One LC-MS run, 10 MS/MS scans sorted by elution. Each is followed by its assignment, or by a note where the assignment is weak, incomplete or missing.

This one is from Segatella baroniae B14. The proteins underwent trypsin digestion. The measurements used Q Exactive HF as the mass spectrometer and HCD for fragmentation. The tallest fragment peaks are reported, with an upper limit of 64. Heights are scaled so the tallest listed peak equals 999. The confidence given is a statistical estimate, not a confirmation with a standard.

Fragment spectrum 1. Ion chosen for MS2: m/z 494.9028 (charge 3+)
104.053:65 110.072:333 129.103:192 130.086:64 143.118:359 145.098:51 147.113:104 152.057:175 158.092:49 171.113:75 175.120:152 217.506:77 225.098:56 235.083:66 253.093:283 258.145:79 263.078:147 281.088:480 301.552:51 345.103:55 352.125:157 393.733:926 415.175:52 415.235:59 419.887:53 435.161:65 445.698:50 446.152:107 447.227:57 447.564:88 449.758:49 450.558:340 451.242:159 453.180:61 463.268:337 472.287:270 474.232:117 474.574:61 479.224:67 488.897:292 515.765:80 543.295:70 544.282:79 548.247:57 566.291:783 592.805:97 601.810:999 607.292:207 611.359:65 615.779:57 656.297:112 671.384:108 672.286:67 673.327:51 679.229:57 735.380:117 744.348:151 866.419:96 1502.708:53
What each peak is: 110.072 [imm H], 158.092 [y1-NH3], 175.120 [y1], 253.093 [a2], 263.078 [b2-H2O], 281.088 [b2], 352.125 [b3], 393.733 [y7++], 435.161 [b4-H2O], 447.227 [y12+++], 447.564 [y12+++ iso1], 451.242 [y8++], 472.287 [y4], 488.897 [prec-H2O+++], 515.765 [y9++], 566.291 [y10++], 592.805 [y11-H2O++], 601.810 [y11++], 611.359 [y5-NH3], 679.229 [b6-H2O]
Best match: (+27.99)-DHATEDGTRPVTR, probable
Precursor mass error: +0.5 ppm

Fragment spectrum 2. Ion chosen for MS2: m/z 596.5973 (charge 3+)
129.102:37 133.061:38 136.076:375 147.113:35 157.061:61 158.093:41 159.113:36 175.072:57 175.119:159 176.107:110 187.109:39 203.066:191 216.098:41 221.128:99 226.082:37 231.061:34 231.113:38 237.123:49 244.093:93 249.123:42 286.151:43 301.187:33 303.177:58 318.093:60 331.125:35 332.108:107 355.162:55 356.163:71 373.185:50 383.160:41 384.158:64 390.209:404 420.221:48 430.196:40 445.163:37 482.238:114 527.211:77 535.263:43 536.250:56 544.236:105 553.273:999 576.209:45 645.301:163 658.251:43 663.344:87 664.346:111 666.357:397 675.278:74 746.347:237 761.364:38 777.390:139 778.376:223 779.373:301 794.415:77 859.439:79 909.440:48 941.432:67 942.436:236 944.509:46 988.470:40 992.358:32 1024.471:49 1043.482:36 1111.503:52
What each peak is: 136.076 [imm Y], 158.093 [y1-NH3], 159.113 [a2], 175.072 [SD-CO internal], 175.119 [y1], 187.109 [b2], 203.066 [SD internal], 216.098 [SQ internal], 231.061 [DD internal], 244.093 [DQ internal], 286.151 [y2-NH3], 303.177 [y2], 318.093 [SDD internal], 331.125 [SDQ internal], 373.185 [y3-NH3], 390.209 [y3], 430.196 [b4], 527.211 [b5-NH3], 535.263 [y4-H2O], 536.250 [y4-NH3], 544.236 [b5], 553.273 [y4], 658.251 [b6-NH3], 666.357 [y5], 675.278 [b6], 777.390 [y6-NH3], 794.415 [y6], 909.440 [y7], 992.358 [b9], 1024.471 [y8], 1111.503 [y9]
Best match: VSDQNMSDDQLYSQR picked at isotope +2, confident

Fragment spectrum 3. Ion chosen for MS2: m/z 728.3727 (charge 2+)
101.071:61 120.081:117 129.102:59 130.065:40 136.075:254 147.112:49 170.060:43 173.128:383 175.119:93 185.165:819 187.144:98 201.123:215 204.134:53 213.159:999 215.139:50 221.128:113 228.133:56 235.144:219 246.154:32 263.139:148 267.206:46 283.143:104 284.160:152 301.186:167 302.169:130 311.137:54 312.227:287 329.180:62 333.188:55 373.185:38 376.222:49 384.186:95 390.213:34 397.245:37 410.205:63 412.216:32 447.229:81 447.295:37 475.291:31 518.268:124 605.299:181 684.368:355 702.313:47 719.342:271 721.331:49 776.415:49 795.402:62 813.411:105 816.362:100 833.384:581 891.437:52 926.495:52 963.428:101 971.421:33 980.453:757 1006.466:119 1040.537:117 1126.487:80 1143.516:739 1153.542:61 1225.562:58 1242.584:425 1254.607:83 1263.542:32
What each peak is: 120.081 [imm F], 136.075 [imm Y], 175.119 [y1], 185.165 [a2], 213.159 [b2], 235.144 [VY-CO internal], 246.154 [y2], 263.139 [VY internal], 283.143 [YF-CO internal], 311.137 [YF internal], 312.227 [b3], 333.188 [y3], 376.222 [IVY internal], 410.205 [VYF internal], 447.229 [y4], 447.295 [a4], 475.291 [b4], 518.268 [y5], 605.299 [y6], 702.313 [y7-NH3], 719.342 [y7], 816.362 [y8-NH3], 833.384 [y8], 963.428 [y9-NH3], 980.453 [y9], 1126.487 [y10-NH3], 1143.516 [y10], 1225.562 [y11-NH3], 1242.584 [y11]
Best match: VIVYFNNSANSAR picked at isotope +1, confident

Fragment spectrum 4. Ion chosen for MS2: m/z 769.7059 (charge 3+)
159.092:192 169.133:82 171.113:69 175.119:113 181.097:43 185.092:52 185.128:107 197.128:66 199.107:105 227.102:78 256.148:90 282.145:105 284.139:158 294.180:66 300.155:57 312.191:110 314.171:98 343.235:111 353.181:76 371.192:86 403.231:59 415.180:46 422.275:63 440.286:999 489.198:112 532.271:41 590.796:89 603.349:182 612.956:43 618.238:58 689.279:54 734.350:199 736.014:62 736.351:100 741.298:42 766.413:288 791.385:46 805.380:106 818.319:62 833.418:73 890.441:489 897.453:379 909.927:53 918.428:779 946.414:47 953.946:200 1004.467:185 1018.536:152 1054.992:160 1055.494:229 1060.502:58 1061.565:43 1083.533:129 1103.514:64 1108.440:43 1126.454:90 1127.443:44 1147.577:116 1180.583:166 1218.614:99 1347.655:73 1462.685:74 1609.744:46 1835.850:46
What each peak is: 169.133 [a2], 175.119 [y1], 197.128 [b2], 282.145 [PTT-H2O internal], 300.155 [PTT internal], 314.171 [AEI internal], 371.192 [PTTA internal], 403.231 [y3], 489.198 [PEFD internal], 532.271 [y4], 618.238 [PEFDE internal], 689.279 [PEFDEA internal], 734.350 [y6], 736.014 [y20+++], 736.351 [y20+++ iso1], 805.380 [y14++], 833.418 [y7], 890.441 [y8], 918.428 [y16++], 953.946 [y17++], 1004.467 [y18++], 1018.536 [y9], 1054.992 [y19++], 1055.494 [y19++ iso1], 1103.514 [y20++], 1147.577 [y10], 1218.614 [y11], 1347.655 [y12], 1462.685 [y13], 1609.744 [y14], 1835.850 [y16]
Best match: VPTTAPEFDEAEKGVMAEIDR picked at isotope +2, confident

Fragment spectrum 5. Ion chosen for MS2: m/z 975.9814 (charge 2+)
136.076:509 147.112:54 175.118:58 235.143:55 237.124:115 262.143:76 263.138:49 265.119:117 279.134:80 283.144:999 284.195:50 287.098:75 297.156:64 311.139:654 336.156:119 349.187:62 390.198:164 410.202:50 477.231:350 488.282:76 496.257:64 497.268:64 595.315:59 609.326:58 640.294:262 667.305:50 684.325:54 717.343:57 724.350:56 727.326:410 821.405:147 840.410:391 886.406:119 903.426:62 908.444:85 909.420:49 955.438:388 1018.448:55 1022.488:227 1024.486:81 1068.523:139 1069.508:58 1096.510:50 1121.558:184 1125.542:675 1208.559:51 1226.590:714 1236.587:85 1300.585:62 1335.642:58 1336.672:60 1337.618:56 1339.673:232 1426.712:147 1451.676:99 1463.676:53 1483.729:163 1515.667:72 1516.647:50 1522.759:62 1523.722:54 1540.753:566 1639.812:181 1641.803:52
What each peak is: 136.076 [imm Y], 147.112 [y1], 235.143 [YV-CO internal], 262.143 [y2], 263.138 [YV internal], 283.144 [a2], 311.139 [b2], 390.198 [y4], 477.231 [y5], 640.294 [y6], 727.326 [y7], 840.410 [y8], 955.438 [y9], 1068.523 [y10], 1125.542 [y11], 1226.590 [y12], 1339.673 [y13], 1426.712 [y14], 1483.729 [y15], 1523.722 [y16-NH3], 1540.753 [y16], 1639.812 [y17]
Best match: FYVGGSLTGLDLSYSGADK picked at isotope +1, confident

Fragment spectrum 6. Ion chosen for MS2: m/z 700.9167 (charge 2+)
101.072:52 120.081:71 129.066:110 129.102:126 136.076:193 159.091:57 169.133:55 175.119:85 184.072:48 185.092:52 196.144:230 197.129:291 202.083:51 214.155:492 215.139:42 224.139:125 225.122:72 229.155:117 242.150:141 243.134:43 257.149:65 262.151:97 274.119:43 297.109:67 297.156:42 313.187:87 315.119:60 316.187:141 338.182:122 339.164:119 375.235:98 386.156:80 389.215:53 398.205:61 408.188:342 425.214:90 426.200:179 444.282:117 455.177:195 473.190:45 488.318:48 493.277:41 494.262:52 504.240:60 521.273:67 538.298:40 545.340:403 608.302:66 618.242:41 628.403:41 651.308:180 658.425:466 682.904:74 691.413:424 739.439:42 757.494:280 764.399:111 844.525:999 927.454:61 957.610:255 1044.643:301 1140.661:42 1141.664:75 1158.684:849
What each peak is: 101.072 [a1], 175.119 [y1], 184.072 [NS-H2O internal], 202.083 [NS internal], 214.155 [a2], 224.139 [b2-H2O], 225.122 [b2-NH3], 242.150 [b2], 262.151 [y2], 338.182 [b3-H2O], 339.164 [b3-NH3], 375.235 [y3], 425.214 [b4-H2O], 426.200 [b4-NH3], 488.318 [y4], 538.298 [b5-H2O], 545.340 [y5], 658.425 [y6], 691.413 [prec-H2O++], 757.494 [y7], 844.525 [y8], 957.610 [y9], 1044.643 [y10], 1141.664 [y11-NH3], 1158.684 [y11]
Best match: QINSLSVLGLLSR picked at isotope +1, confident

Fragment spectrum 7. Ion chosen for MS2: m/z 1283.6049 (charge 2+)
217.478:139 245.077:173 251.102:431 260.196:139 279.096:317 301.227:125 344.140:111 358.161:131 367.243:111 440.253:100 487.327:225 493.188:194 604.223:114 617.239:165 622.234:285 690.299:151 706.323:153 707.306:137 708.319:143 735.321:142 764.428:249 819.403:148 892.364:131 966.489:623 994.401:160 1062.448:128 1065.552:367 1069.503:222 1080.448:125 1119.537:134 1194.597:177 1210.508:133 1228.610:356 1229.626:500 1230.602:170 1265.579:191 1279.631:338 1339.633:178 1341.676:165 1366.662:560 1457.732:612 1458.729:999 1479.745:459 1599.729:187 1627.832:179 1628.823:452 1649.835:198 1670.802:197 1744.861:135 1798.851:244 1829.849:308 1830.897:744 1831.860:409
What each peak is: 251.102 [a2], 260.196 [y2], 279.096 [b2], 358.161 [DEL internal], 487.327 [y4], 493.188 [b4], 604.223 [b5-H2O], 622.234 [b5], 735.321 [b6], 764.428 [y6], 966.489 [y8], 994.401 [b9], 1065.552 [y9], 1228.610 [y10], 1339.633 [y11-NH3], 1457.732 [y12], 1458.729 [y12 iso1], 1627.832 [y14], 1628.823 [y14 iso1]
Best match: DYVDELSDGITQYVSDNYNILK picked at isotope +2, probable

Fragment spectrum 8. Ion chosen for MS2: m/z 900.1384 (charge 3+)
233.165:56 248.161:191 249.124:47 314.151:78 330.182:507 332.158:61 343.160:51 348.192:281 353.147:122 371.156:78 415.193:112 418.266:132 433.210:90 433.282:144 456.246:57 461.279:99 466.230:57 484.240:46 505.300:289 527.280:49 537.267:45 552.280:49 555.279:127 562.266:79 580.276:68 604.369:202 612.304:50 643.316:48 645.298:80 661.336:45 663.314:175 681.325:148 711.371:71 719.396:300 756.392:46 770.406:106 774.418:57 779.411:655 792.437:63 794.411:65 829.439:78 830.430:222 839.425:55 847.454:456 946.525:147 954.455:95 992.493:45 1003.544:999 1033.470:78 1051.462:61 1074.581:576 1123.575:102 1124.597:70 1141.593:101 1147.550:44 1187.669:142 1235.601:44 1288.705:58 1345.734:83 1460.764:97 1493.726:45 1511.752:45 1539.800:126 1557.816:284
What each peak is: 248.161 [y2], 249.124 [FT internal], 314.151 [PSF-H2O internal], 330.182 [b3-H2O], 332.158 [PSF internal], 343.160 [VQD internal], 348.192 [b3], 371.156 [TPN(+0.98)G internal], 418.266 [y4], 433.210 [PSFT internal], 433.282 [a4], 461.279 [b4], 484.240 [PN(+0.98)GTL internal], 505.300 [y5], 555.279 [PN(+0.98)GTLA internal], 580.276 [PSFTF internal], 604.369 [y6], 681.325 [PSFTFT internal], 719.396 [y7], 770.406 [y16-H2O++], 774.418 [b7-H2O], 779.411 [y16++], 792.437 [b7], 829.439 [y8-H2O], 830.430 [y8-NH3], 847.454 [y8], 946.525 [y9], 1003.544 [y10], 1074.581 [y11], 1123.575 [b10-H2O], 1141.593 [b10], 1187.669 [y12], 1288.705 [y13], 1345.734 [y14], 1460.764 [y15], 1493.726 [b14-H2O], 1511.752 [b14], 1539.800 [y16-H2O], 1557.816 [y16]
Best match: LSFLPSFTFTPN(+0.98)GTLAGVQDVSGITK, confident
Precursor mass error: +1.2 ppm

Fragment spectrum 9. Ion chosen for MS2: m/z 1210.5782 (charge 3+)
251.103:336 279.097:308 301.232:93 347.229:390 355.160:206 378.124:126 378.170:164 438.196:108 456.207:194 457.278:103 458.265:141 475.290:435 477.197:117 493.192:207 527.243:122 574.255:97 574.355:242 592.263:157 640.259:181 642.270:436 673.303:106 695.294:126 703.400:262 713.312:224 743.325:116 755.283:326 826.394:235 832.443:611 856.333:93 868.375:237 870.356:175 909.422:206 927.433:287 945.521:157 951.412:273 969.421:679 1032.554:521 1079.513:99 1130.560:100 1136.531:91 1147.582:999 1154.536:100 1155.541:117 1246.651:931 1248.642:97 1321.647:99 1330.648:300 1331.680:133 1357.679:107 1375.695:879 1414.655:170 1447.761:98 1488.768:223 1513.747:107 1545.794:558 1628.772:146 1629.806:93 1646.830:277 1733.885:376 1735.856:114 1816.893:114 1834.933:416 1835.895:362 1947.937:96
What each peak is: 251.103 [a2], 279.097 [b2], 347.229 [y3], 355.160 [PQE internal], 378.170 [b3], 456.207 [TPQE internal], 457.278 [y4-H2O], 458.265 [y4-NH3], 475.290 [y4], 477.197 [VDFD internal], 493.192 [b4], 527.243 [PQETA internal], 574.355 [y5], 640.259 [b5], 642.270 [PQETAD internal], 703.400 [y6], 755.283 [b6], 832.443 [y7], 868.375 [b7], 945.521 [y8], 951.412 [b8-H2O], 969.421 [b8], 1032.554 [y9], 1130.560 [y10-NH3], 1147.582 [y10], 1246.651 [y11], 1321.647 [y25-H2O++], 1330.648 [y25++], 1357.679 [y12-H2O], 1375.695 [y12], 1488.768 [y13], 1545.794 [y14], 1629.806 [y15-NH3], 1646.830 [y15], 1733.885 [y16], 1816.893 [y17-H2O], 1834.933 [y17]
Best match: DYVDFDLTPQETADALTSTGLEVDSLEEVQSIK picked at isotope +1, probable

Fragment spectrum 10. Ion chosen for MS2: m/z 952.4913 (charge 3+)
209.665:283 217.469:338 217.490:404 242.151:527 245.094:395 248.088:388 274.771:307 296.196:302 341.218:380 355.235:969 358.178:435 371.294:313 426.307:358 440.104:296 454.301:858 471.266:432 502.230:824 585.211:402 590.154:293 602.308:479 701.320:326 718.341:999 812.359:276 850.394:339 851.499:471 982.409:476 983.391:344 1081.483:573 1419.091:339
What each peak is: 242.151 [b3], 248.088 [y2], 341.218 [LLN internal], 355.235 [b4], 358.178 [PM(+15.99)L internal], 426.307 [a5], 454.301 [b5], 471.266 [PM(+15.99)LL internal], 701.320 [y6-NH3], 718.341 [y6], 851.499 [b9]
Best match: AGIIVPATQPENEDVLMLIMPM(+15.99)LLND picked at isotope +2, possible